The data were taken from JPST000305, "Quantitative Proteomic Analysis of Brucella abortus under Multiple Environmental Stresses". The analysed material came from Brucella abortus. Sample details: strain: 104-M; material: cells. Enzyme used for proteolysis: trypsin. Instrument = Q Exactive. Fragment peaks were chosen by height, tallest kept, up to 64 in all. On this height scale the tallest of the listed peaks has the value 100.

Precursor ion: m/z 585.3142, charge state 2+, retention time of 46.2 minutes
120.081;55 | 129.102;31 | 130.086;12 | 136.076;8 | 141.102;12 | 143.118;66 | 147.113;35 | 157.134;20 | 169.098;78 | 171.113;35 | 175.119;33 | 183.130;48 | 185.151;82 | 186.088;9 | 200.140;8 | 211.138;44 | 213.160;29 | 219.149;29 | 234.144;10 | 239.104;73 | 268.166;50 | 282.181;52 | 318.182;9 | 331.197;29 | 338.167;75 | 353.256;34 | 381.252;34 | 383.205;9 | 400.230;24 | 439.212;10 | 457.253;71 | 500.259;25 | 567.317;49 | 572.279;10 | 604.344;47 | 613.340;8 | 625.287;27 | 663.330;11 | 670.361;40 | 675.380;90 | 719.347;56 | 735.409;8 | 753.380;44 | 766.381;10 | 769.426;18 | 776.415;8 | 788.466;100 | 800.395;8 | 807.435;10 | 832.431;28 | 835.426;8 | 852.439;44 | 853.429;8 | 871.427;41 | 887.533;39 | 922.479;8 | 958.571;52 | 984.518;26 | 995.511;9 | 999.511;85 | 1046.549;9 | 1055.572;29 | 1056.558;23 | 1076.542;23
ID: AVFVADPISTK + a sodium ion in place of a proton (+21.982 Da) (site open), 90%
Source protein: Aspartate-semialdehyde dehydrogenase (asd, Q579A8)
Protein positions: 176-186
Species: Brucella abortus
Precursor neutral mass: 1168.614 Da
Peaks accounted for: 120.08 -> immonium F, 129.10 -> y1-H2O, 130.09 -> y1-NH3, 143.12 -> a2, 147.11 -> y1, 171.11 -> b2, 318.18 -> b3, 500.26 -> y9^2, 625.29 -> b6, 753.38 -> y7, 807.44 -> a8, 835.43 -> b8, 852.44 -> y8, 922.48 -> b9, 999.51 -> y9